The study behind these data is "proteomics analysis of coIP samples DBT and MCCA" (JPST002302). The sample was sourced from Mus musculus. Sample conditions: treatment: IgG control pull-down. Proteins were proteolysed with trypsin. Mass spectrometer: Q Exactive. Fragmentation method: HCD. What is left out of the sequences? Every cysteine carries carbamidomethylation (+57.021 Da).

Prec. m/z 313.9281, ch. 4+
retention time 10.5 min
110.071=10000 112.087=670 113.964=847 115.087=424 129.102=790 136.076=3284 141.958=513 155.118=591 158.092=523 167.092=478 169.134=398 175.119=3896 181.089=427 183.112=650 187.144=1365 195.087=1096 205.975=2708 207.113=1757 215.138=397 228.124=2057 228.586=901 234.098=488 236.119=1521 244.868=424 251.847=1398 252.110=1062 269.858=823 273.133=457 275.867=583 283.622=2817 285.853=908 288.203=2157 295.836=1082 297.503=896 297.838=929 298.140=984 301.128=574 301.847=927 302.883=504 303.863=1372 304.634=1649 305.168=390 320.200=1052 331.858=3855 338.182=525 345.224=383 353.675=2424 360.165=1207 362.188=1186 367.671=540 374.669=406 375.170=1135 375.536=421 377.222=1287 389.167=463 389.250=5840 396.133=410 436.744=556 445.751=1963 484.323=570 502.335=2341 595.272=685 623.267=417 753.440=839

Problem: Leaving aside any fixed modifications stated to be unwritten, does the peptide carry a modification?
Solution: None to report.

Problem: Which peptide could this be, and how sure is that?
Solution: KAYHGGHLTIR
How sure: 99%
Alternative assignments: none

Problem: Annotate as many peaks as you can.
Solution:
y1 175.119
y2 288.203
y3 389.250
y4 502.335
y5 2+ 320.200
y7 753.440
y7 2+ 377.222
y8 2+ 445.751
y8 3+ 297.503
y10 3+ 375.536
y1-NH3 158.092
y4-H2O 484.323
y8-H2O 2+ 436.744
b2-NH3 183.112
b7-NH3 2+ 367.671
internal HG-CO 167.092
internal LT-CO 187.144
internal HG 195.087
internal LT 215.138
internal HGG 252.110
internal YH-CO 273.133
internal YH 301.128
internal HGGH 389.167
imm H 110.071
imm R-NH3 112.087
imm Y 136.076
y8 3+ 13C 297.838